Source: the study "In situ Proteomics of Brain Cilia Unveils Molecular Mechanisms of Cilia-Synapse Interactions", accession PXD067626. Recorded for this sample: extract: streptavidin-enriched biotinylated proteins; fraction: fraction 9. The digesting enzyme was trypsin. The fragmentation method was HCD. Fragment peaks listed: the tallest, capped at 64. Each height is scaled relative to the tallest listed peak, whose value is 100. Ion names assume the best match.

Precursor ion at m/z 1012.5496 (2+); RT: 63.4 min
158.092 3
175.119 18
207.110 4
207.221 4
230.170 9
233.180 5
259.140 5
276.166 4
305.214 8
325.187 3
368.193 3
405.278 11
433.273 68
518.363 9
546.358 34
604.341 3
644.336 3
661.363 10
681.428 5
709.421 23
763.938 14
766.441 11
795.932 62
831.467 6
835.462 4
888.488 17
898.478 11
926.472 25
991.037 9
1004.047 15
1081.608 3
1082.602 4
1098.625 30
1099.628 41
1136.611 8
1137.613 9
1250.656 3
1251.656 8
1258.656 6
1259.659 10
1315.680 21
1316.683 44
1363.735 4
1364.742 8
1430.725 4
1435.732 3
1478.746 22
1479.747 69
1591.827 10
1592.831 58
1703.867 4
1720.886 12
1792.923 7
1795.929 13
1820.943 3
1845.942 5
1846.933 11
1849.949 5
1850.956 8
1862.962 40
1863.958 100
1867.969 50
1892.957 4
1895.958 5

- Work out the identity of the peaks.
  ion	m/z
y1 +R	175.119
y2 +T	276.166
y6	604.341
y7 +G	661.363
y9 +GI	831.467
y10 +G	888.488
y12 +PL	1098.625
y13 +C(cam)	1258.656
y14 +G	1315.680
y15 +Y	1478.746
y16 +I	1591.827
b1 +(tmtpro)-Q	433.273
b2 +I	546.358
b3 +Y	709.421
b4 +G	766.441
b5 +C(cam)	926.472
b7 +PL	1136.611
b9 +GG	1250.656
b10 +I	1363.735
y1-17	158.092
y2-17	259.140
y7-17	644.336
y12-17	1081.608
a1	405.278
a2	518.363
a3	681.428
a5	898.478
PLGG internal	325.187
tag ion	305.214
y12-17+i	1082.602
y12+i	1099.628
b7+i	1137.613

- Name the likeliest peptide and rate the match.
    (tmtpro)-QIYGC(cam)PLGGIGGGTITR - very high, 99%

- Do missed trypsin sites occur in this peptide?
  The peptide contains none.

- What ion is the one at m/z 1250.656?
  The ion observed at m/z 1250.656 is b9. It represents the first 9 residues (QIYGCPLGG), charge 1+.

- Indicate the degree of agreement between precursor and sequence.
  Error +0.1 ppm vs. calculated m/z 1012.5495.

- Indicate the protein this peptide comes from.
  Non-lysosomal glucosylceramidase (Gba2, Q69ZF3), residues 139 to 155.